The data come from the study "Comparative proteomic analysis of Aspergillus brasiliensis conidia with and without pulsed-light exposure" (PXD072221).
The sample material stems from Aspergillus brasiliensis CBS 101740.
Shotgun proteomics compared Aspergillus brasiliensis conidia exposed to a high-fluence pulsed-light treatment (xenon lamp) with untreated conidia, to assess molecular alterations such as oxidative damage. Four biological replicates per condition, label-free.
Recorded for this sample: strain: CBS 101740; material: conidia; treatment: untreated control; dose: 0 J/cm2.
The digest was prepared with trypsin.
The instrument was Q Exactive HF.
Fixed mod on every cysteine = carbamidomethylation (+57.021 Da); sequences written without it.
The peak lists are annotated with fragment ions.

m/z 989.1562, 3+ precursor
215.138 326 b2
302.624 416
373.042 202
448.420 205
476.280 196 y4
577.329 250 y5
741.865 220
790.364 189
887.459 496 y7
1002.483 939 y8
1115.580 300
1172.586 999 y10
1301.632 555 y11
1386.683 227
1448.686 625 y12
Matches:
1. TLSSAAQTSIEIDSLFEGIDFYTSITR (confidence 90%)
PTMs: none
Calculated monoisotopic mass: 2964.4604 Da
Intensity explained: 71%
Bond coverage: 8 of 26
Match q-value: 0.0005
Precursor neutral mass: 2964.447 Da
Stretches of unproven order: T1-L2, S3-L15, G18-I19, F21-Y22, S24-R27